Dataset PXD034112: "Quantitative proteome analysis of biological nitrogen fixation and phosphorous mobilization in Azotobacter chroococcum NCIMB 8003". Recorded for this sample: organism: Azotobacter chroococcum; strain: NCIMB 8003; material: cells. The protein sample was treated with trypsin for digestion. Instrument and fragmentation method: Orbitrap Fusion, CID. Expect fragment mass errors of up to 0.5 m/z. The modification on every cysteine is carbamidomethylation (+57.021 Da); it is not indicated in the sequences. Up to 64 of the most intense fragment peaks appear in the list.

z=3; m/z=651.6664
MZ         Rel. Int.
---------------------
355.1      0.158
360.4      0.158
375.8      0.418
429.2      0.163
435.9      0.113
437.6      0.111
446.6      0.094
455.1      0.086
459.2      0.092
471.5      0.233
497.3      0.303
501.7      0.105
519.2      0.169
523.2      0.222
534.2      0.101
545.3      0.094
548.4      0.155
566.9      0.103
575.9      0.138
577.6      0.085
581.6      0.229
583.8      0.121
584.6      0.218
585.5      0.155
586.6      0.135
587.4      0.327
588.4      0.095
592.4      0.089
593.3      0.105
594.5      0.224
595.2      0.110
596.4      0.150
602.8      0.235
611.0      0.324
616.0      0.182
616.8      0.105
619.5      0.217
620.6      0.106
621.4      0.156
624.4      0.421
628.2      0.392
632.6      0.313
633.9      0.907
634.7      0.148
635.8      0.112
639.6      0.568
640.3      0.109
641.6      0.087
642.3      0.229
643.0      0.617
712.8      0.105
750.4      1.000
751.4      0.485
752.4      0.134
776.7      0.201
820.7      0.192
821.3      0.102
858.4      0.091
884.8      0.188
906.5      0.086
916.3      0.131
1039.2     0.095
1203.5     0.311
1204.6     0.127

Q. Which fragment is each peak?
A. 375.8 (y7^2); 455.1 (y9^2); 497.3 (y4); 519.2 (y10^2); 523.2 (b9^2); 566.9 (b10^2 or y11-H2O^2); 575.9 (y11^2); 596.4 (y5); 628.2 (y17^3); 632.6 (y12^2); 712.8 (y13^2); 750.4 (y7); 751.4 (y7 M+1); 776.7 (y14^2); 820.7 (y15^2); 821.3 (y8); 884.8 (y16^2); 916.3 (b8); 1203.5 (b11); 1204.6 (b11 M+1)

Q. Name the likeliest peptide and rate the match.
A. ALESKCNIESAPGVHGQR, almost certain

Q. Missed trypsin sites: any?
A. 1, C-terminal to K5.

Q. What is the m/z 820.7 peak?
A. You are looking at y15^2 at m/z 820.7, which corresponds to the last 15 residues (SKCNIESAPGVHGQR), charge 2+.

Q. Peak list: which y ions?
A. y4, y5, y7, y8, y9, y10, y11, y12, y13, y14, y15, y16 and y17.

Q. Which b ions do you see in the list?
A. b8, b9 and b11.